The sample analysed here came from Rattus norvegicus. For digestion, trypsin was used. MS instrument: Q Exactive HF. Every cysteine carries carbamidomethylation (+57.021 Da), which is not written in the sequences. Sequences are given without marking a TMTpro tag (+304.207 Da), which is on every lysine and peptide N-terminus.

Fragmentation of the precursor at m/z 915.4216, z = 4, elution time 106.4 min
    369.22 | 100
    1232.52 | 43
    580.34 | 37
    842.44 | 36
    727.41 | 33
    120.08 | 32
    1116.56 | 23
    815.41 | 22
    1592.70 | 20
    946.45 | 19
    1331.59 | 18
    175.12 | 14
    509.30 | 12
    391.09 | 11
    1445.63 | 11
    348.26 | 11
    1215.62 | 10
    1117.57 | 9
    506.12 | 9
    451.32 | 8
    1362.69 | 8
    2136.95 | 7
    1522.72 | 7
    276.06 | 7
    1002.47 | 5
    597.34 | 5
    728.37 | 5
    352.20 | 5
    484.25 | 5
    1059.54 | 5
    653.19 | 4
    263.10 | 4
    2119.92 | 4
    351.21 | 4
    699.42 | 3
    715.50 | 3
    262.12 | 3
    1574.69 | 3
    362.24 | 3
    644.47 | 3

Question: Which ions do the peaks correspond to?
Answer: [(175.12, "y1 +R"), (369.22, "y3 +PP"), (484.25, "y4 +D"), (597.34, "y5 +I"), (728.37, "y6 +M"), (815.41, "y7 +S"), (946.45, "y8 +M"), (1059.54, "y9 +L"), (1116.56, "y10 +G"), (1215.62, "y11 +V"), (1362.69, "y12 +F"), (1522.72, "y13 +C"), (362.24, "b1 +G"), (509.30, "b2 +F"), (580.34, "b3 +A"), (727.41, "b4 +F"), (842.44, "b5 +D"), (1002.47, "b6 +C"), (1232.52, "b8 +DD"), (1331.59, "b9 +V"), (1445.63, "b10 +N"), (1592.70, "b11 +F"), (2136.95, "b16"), (351.21, "y3-H2O"), (352.20, "y3-NH3"), (1574.69, "b11-H2O"), (2119.92, "b16-NH3"), (699.42, "a4"), (262.12, "int(NF)"), (263.10, "int(FD)"), (276.06, "int(DC)"), (391.09, "int(DCD)"), (506.12, "int(DCDD)"), (120.08, "immonium F")]

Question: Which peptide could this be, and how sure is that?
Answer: GFAFDCDDVNFTTDNLCFVGLMSMIDPPR
Match confidence: near certain

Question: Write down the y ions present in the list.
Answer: y1, y3, y4, y5, y6, y7, y8, y9, y10, y11, y12 and y13.

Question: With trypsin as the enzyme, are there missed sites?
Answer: It has none.

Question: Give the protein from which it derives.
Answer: Sodium/potassium-transporting ATPase subunit alpha-3 (Atp1a3, P06687), residues 558 to 586.

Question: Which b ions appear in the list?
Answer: b1, b2, b3, b4, b5, b6, b8, b9, b10, b11 and b16.